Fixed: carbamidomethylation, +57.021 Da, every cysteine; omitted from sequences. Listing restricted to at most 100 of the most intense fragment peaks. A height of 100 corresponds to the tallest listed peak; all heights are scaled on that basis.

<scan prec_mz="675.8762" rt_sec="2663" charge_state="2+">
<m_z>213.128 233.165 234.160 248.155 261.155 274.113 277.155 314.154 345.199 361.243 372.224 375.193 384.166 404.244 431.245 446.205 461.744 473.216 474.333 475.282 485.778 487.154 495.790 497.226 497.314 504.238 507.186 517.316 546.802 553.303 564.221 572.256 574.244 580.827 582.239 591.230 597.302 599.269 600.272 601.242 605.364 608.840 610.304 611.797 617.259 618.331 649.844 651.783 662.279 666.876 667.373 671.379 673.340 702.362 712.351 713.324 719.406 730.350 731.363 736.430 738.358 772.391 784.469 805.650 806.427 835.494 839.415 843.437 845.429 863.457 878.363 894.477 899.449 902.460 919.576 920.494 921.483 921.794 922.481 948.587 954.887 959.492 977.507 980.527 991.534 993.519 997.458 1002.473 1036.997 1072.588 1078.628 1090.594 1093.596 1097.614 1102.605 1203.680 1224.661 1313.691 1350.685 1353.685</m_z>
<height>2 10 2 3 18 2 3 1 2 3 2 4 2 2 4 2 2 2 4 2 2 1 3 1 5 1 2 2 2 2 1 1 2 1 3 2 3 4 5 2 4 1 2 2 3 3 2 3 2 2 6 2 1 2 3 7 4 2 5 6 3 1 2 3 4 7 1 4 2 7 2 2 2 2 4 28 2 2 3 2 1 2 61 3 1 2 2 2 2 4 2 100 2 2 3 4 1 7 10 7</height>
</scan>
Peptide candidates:
1) FILGGGSNMLLTK (prob. 99%)
Modified residues: none | Formula: C61H103N15O17S | Bonds covered: 9 of 12 | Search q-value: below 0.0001 | Source protein: UDP-N-acetylenolpyruvoylglucosamine reductase (murB, A5FNG4) | Residues: 46-58 | Taxon: Flavobacterium johnsoniae | Precursor neutral mass: 1349.738 Da | Residues whose order the peaks leave open: G6-S7, L11-K13
Fragment assignments: {"a2": 233.165, "b2": 261.155, "y3": 361.243, "int. SNML": 446.205, "y4": 474.333, "y5": 605.364, "p-H2O++": 666.876, "p-NH3++": 667.373, "y6": 719.406, "y8": 863.457, "y9-H2O": 902.460, "y9": 920.494, "y10-H2O": 959.492, "y10": 977.507, "y11-H2O": 1072.588, "y11": 1090.594, "y12": 1203.680}

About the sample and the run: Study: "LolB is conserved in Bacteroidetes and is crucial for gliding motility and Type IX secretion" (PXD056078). Sample origin: Flavobacterium johnsoniae. Membranes pelleted by ultracentrifugation, inner membrane solubilized with N-lauroylsarcosine; FASP trypsin digestion; nanoElute2 60 min gradient, C18 25 cm column; timsTOF Pro PASEF; PEAKS label-free quantification. Cleavage enzyme: trypsin. Measurements were performed with timsTOF Pro as the instrument.